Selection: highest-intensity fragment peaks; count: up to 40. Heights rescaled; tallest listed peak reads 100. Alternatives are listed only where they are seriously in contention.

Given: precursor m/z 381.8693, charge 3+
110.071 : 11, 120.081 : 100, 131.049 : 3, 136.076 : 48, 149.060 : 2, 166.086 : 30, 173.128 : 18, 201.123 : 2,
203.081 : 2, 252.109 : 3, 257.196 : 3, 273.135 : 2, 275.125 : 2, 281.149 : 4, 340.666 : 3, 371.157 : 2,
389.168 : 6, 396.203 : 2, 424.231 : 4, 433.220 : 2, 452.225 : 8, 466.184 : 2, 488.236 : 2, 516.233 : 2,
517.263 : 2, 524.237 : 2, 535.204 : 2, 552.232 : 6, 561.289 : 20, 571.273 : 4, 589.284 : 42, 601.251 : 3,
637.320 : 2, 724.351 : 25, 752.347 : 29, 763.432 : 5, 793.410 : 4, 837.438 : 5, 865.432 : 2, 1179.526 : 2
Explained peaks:
166.086,y1 +F
201.123,b2 +TV
452.225,b4 +NH
589.284,b5 +H
752.347,b6 +Y
865.432,b7 +L
433.220,b7²⁺
571.273,b5-H2O
173.128,a2
424.231,a4
561.289,a5
724.351,a6
837.438,a7
252.109,internal NH
275.125,internal HH
389.168,internal NHH
488.236,internal VNHH
552.232,internal NHHY
110.071,Imm-H
120.081,Imm-F
136.076,Imm-Y
Top hit: TVNHHYLLF 0.99
Modifications: none
Calculated monoisotopic mass: 1142.5873 Da
Intensity explained: 89%
Bond coverage: 6 of 8
Source protein: General transcription factor 3C polypeptide 2 (GTF3C2, Q8WUA4)
Position in protein: 790-798
Species: Homo sapiens
Stretches of unproven order: T1-V2, N3-H4

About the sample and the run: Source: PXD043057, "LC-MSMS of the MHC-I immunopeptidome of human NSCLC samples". The sample under study is from Homo sapiens. Experimental condition: material: lung tumor tissue; clinical group: non-small cell lung carcinoma; extract: MHC class I immunoprecipitation (W6/32), eluted peptides. Note that the peptides were measured with no protease digestion. The instrument in this experiment was orbitrap.